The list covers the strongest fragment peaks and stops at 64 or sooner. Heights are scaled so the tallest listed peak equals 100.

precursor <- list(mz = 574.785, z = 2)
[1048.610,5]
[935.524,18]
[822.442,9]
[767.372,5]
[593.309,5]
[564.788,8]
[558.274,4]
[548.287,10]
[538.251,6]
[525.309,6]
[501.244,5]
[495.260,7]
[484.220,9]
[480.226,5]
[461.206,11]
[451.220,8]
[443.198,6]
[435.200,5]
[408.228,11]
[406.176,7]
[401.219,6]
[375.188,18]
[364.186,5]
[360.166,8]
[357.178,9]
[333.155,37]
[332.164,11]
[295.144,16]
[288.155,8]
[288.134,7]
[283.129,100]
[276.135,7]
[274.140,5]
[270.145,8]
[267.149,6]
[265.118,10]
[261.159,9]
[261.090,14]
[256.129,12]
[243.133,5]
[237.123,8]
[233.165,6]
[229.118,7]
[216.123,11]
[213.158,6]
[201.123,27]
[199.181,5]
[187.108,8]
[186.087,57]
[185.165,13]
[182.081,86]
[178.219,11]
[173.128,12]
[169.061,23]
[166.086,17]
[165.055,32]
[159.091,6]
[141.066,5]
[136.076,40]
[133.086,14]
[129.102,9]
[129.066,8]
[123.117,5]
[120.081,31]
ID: GQFFLSSVTY [0.99]
Calculated mass: 1147.5550 Da
Bonds covered: 7 of 9
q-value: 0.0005
Organism: Homo sapiens
Neutral mass: 1147.555 Da
Stretches of unproven order: G1-Q2
Identified fragments:
[1048.610,5] (?)
[935.524,18] (?)
[822.442,9] (?)
[767.372,5] (b7)
[593.309,5] (b5)
[564.788,8] (?)
[558.274,4] (?)
[548.287,10] (?)
[538.251,6] (y5-H2O)
[525.309,6] (?)
[501.244,5] (?)
[495.260,7] (int FFLS)
[484.220,9] (?)
[480.226,5] (b4)
[461.206,11] (?)
[451.220,8] (y4-H2O)
[443.198,6] (?)
[435.200,5] (?)
[408.228,11] (int FFL)
[406.176,7] (?)
[401.219,6] (?)
[375.188,18] (int SSVT)
[364.186,5] (y3-H2O)
[360.166,8] (?)
[357.178,9] (?)
[333.155,37] (b3)
[332.164,11] (?)
[295.144,16] (int FF)
[288.155,8] (int LSS)
[288.134,7] (?)
[283.129,100] (y2)
[276.135,7] (int QF)
[274.140,5] (int SSV)
[270.145,8] (int LSS-H2O)
[267.149,6] (int FF-CO)
[265.118,10] (y2-H2O)
[261.159,9] (int FL)
[261.090,14] (?)
[256.129,12] (int SSV-H2O)
[243.133,5] (?)
[237.123,8] (?)
[233.165,6] (int FL-CO)
[229.118,7] (?)
[216.123,11] (?)
[213.158,6] (?)
[201.123,27] (int LS)
[199.181,5] (?)
[187.108,8] (int SV)
[186.087,57] (b2)
[185.165,13] (?)
[182.081,86] (y1)
[178.219,11] (?)
[173.128,12] (int LS-CO)
[169.061,23] (b2-NH3)
[166.086,17] (?)
[165.055,32] (?)
[159.091,6] (?)
[141.066,5] (?)
[136.076,40] (Y immonium)
[133.086,14] (?)
[129.102,9] (?)
[129.066,8] (?)
[123.117,5] (?)
[120.081,31] (F immonium)

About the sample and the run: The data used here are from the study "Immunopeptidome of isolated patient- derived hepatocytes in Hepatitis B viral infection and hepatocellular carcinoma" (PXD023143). Sample organism: Homo sapiens. These peptides were analyzed without prior protease digestion. Fragmentation: HCD; instrument: Orbitrap Fusion Lumos.